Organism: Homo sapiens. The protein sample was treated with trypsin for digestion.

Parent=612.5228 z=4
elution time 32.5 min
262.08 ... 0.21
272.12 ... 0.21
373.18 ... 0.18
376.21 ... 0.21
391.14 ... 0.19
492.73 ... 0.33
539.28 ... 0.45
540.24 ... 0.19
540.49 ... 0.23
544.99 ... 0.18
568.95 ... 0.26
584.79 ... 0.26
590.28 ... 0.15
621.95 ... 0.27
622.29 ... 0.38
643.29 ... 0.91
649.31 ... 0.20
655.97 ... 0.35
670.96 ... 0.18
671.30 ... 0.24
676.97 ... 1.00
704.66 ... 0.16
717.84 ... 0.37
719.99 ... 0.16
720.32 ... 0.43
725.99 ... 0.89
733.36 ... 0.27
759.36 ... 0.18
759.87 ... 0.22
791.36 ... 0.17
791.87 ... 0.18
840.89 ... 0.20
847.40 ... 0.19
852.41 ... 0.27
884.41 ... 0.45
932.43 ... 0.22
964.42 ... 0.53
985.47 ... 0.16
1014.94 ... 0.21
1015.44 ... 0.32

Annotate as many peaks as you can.
m/z 376.21: y3 +TQK
m/z 539.28: y4 +Y
m/z 733.36: y5 +H(+57.02)
m/z 847.40: y6 +N
m/z 492.73: y7++ +H
m/z 584.79: y9++ +AL
m/z 649.31: y10++ +E
m/z 717.84: y11++ +H
m/z 791.36: y12++ +M(+15.99)
m/z 840.89: y13++ +V
m/z 884.41: y14++ +S
m/z 964.42: y15++ +C(+57.02)
m/z 643.29: y15+++
m/z 1014.94: y16++ +T
m/z 676.97: y16+++
m/z 725.99: y17+++ +F
m/z 272.12: b3 +GDV
m/z 759.36: y12-CH4SO++
m/z 852.41: y14-CH4SO++
m/z 932.43: y15-CH4SO++
m/z 262.08: int(TC(+57.02))
m/z 759.87: y12-CH4SO++ M+1
m/z 791.87: y12++ M+1
m/z 1015.44: y16++ M+1

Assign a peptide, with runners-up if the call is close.
GDVFTC(+57.02)SVM(+15.99)HEALHNH(+57.02)YTQK
P(correct): 0.90

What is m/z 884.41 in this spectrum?
That's y14++ at m/z 884.41, in other words the last 14 residues (SVMHEALHNHYTQK), charge 2+.

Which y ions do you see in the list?
y3, y4, y5, y6, y7, y9, y10, y11, y12, y13, y14, y15, y16 and y17.